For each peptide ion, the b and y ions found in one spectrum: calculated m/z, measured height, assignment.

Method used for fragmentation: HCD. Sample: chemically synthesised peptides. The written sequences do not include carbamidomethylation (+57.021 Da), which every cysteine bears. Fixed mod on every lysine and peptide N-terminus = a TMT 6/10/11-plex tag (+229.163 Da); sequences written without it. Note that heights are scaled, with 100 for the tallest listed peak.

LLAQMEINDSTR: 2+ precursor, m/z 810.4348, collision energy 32
175.1190 (31) [y1]
276.1666 (7) [y2]
343.2543 (87) [b1]
363.1987 (100) [y3]
456.3383 (61) [b2]
478.2256 (7) [y4]
527.3754 (39) [b3]
592.2686 (9) [y5]
655.4340 (41) [b4]
705.3526 (28) [y6]
786.4745 (23) [b5]
834.3952 (15) [y7]
915.5171 (51) [b6]
965.4357 (23) [y8]
1028.6012 (19) [b7]
1093.4943 (26) [y9]
1142.6440 (8) [b8]
1164.5314 (61) [y10]
1257.6710 (44) [b9]
1277.6155 (68) [y11]
1344.7031 (5) [b10]
1445.7507 (10) [b11]

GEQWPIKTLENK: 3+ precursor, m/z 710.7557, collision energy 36
287.1917 (13) [b1]
376.2757 (25) [y1]
416.2343 (44) [b2]
490.3187 (45) [y2]
544.2928 (82) [b3]
595.8791 (31) [y6^2]
619.3613 (36) [y3]
649.3871 (51) [b7^2]
652.4211 (6) [y7^2]
699.9109 (30) [b8^2]
700.9475 (100) [y8^2]
730.3721 (80) [b4]
732.4453 (30) [y4]
756.4529 (20) [b9^2]
793.9872 (26) [y9^2]
820.9742 (26) [b10^2]
827.4249 (8) [b5]
833.4930 (57) [y5]
858.0164 (13) [y10^2]
877.9957 (15) [b11^2]
922.5377 (6) [y11^2]
940.5090 (19) [b6]
1190.7509 (16) [y6]
1297.7668 (2) [b7]
1303.8350 (4) [y7]
1400.8877 (17) [y8]
1586.9670 (2) [y9]

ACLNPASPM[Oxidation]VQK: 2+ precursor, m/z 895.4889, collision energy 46
301.2073 (62) [b1]
376.2757 (39) [y1]
461.2380 (100) [b2]
504.3343 (28) [y2]
574.3220 (38) [b3]
603.4027 (16) [y3]
688.3650 (81) [b4]
785.4177 (10) [b5]
856.4548 (13) [b6]
943.4869 (8) [b7]

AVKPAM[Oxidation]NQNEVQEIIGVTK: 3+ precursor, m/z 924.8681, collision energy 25
376.2757 (13) [y1]
379.2704 (7) [b3^2]
477.3234 (33) [y2]
576.3918 (13) [y3]
633.4133 (80) [y4]
657.8839 (7) [b8^2]
714.9053 (7) [b9^2]
746.4974 (60) [y5]
757.5336 (7) [b3]
779.4266 (33) [b10^2]
828.9608 (47) [b11^2]
859.5814 (27) [y6]
892.9901 (33) [b12^2]
957.5114 (60) [b13^2]
988.6240 (20) [y7]
1014.0534 (100) [b14^2]
1070.5955 (80) [b15^2]
1099.1062 (27) [b16^2]
1116.6826 (33) [y8]
1148.6404 (33) [b17^2]
1199.1642 (13) [b18^2]
1215.7510 (13) [y9]

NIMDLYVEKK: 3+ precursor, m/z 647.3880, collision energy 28
344.2131 (13) [b1]
367.2704 (29) [y2^2]
376.2757 (13) [y1]
431.7917 (13) [y3^2]
457.2972 (11) [b2]
481.3260 (8) [y4^2]
562.8576 (5) [y5^2]
588.3377 (5) [b3]
619.3997 (100) [y6^2]
676.9131 (11) [y7^2]
703.3646 (39) [b4]
733.5336 (3) [y2]
742.4333 (16) [y8^2]
782.9441 (8) [b9^2]
798.9754 (8) [y9^2]
816.4487 (5) [b5]
862.5762 (5) [y3]
979.5120 (3) [b6]
1207.6230 (3) [b8]